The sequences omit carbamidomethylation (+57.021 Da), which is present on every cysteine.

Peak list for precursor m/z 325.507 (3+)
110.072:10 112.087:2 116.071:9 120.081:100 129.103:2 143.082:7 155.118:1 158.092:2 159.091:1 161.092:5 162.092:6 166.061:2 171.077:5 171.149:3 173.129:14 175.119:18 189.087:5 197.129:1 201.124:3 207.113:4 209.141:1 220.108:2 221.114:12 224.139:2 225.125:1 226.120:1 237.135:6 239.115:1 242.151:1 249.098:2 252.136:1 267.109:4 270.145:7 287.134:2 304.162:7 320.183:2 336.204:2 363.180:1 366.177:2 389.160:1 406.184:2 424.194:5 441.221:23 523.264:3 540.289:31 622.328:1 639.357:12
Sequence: FSTVVHER (prob. 99%)
Formula: C43H67N13O13
Calculated mass: 973.4981 Da
Intensity explained: 85%
Observed mass: 973.499 Da
Annotation:
110.072 10 imm H
112.087 2 imm R-NH3
116.071 9 ?
120.081 100 imm F
129.103 2 ?
143.082 7 ?
155.118 1 ?
158.092 2 y1-NH3
159.091 1 ?
161.092 5 int ST-CO
162.092 6 ?
166.061 2 ?
171.077 5 int ST-H2O
171.149 3 ?
173.129 14 int TV-CO
175.119 18 y1
189.087 5 int ST
197.129 1 ?
201.124 3 int TV
207.113 4 a2
209.141 1 int VH-CO
220.108 2 ?
221.114 12 y3 2+
224.139 2 ?
225.125 1 ?
226.120 1 ?
237.135 6 int VH
239.115 1 int HE-CO
242.151 1 ?
249.098 2 int HE-H2O
252.136 1 ?
267.109 4 int HE
270.145 7 ?
287.134 2 y2-NH3
304.162 7 y2
320.183 2 y5 2+
336.204 2 int VVH
363.180 1 ?
366.177 2 int VHE
389.160 1 ?
406.184 2 ?
424.194 5 y3-NH3
441.221 23 y3
523.264 3 y4-NH3
540.289 31 y4
622.328 1 y5-NH3
639.357 12 y5

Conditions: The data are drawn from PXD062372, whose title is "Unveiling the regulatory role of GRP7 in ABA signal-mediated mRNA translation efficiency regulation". Taxon: Arabidopsis thaliana. Experimental condition: material: seedlings, 3 days old; strain: Col-0; genotype: pACTIN2::FLAG-eL18y transgenic; extract: anti-FLAG immunoprecipitate; method: in-gel digest, nanoLC-MS/MS Q Exactive. The digest was prepared with trypsin. Peptides were fragmented with HCD.